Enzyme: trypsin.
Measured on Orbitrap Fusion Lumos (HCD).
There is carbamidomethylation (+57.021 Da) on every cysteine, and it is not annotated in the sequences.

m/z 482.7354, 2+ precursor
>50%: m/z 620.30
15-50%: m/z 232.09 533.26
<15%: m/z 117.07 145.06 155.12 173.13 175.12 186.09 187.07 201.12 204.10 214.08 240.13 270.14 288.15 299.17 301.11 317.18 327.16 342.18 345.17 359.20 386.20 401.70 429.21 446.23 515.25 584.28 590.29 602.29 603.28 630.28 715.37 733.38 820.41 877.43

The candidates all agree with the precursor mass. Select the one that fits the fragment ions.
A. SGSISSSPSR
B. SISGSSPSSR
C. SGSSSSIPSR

The answer is A. Matched b and y ions per candidate: 11 for A, 8 for B and 7 for C.

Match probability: 99%
Assigned peaks:
117.07 a2
145.06 b2
173.13 int(SI-CO)
175.12 y1
201.12 int(SI)
204.10 a3
214.08 b3-H2O
232.09 b3
270.14 int(SIS-H2O)
288.15 int(SIS)
317.18 a4
327.16 b4-H2O
342.18 y3-NH3
345.17 b4
359.20 y3
401.70 y8-H2O^2
429.21 y4-NH3
446.23 y4
515.25 y5-H2O
533.26 y5
602.29 y6-H2O
620.30 y6
715.37 y7-H2O
733.38 y7
820.41 y8
877.43 y9